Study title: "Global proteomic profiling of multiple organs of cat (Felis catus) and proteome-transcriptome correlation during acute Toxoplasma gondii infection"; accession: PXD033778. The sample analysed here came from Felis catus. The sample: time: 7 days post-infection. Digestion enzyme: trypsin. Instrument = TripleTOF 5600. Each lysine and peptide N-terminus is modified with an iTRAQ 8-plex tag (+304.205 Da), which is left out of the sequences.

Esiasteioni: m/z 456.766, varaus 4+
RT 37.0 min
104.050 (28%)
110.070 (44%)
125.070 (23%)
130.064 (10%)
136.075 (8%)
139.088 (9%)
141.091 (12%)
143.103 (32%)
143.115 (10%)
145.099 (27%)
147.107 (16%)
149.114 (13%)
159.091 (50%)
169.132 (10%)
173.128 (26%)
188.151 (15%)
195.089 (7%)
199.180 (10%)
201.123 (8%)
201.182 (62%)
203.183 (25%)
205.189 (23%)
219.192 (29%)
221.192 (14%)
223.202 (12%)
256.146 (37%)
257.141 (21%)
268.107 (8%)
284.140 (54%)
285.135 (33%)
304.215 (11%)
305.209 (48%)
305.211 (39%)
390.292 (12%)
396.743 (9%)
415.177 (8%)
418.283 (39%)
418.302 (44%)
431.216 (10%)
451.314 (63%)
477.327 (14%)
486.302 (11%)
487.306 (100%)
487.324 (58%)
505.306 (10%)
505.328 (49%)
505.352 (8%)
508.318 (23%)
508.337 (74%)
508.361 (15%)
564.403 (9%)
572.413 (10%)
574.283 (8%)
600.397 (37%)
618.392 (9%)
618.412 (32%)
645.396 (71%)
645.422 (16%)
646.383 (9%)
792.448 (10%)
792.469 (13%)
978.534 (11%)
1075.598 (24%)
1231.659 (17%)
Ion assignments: 451.31 = y1, 508.34 = y2, 645.40 = y3, 792.47 = y4, 396.74 = y4++, 978.53 = y5, 1075.60 = y6, 418.30 = b1, 505.33 = b2, 618.41 = b3, 487.32 = b2-H2O, 600.40 = b3-H2O, 477.33 = a2, 415.18 = int(MPW), 104.05 = M immonium, 110.07 = H immonium, 159.09 = W immonium, 305.21 = intact tag
Top candidate: LSLMPWFHGK
P(correct): 0.99
Not ruled out: none
Mods: only the fixed ones | Formula: C73[13C]14H134N20[15N]2O18S | Theoretical neutral mass: 1823.0378 Da | Share of listed intensity explained: 42% | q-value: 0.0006 | Neutral mass: 1823.035 Da